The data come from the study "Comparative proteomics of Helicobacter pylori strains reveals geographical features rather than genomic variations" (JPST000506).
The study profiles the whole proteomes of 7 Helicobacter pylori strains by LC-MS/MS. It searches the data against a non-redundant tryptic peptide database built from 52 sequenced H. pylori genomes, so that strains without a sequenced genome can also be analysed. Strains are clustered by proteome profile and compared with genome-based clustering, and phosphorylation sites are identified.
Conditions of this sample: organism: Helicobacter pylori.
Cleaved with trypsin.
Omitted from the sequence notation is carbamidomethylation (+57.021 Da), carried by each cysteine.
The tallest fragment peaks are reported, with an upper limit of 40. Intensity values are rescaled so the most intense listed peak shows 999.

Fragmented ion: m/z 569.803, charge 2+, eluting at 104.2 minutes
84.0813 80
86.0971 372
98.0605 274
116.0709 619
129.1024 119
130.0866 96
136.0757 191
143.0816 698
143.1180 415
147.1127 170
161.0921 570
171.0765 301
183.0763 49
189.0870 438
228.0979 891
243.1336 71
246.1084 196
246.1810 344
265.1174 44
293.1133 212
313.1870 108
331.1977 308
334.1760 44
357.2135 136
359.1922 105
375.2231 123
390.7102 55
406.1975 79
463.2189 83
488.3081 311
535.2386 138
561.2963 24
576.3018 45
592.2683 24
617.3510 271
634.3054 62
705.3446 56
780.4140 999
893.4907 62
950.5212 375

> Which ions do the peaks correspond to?
* 147.1127 = y1
* 246.1810 = y2
* 375.2231 = y3
* 488.3081 = y4
* 617.3510 = y5
* 780.4140 = y6
* 390.7102 = y6^2
* 893.4907 = y7
* 950.5212 = y8
* 189.0870 = b2
* 246.1084 = b3
* 359.1922 = b4
* 129.1024 = y1-18
* 130.0866 = y1-17
* 357.2135 = y3-18
* 171.0765 = b2-18
* 228.0979 = b3-18
* 161.0921 = a2
* 331.1977 = a4
* 243.1336 = internal-EI
* 265.1174 = internal-YE-28
* 293.1133 = internal-YE
* 334.1760 = internal-GIY
* 406.1975 = internal-IYE
* 463.2189 = internal-GIYE
* 535.2386 = internal-YEIE
* 84.0813 = K-17 immonium
* 86.0971 = L/I immonium
* 136.0757 = Y immonium

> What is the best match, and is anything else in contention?
STGIYEIEVK (99%)

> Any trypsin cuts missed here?
It has none.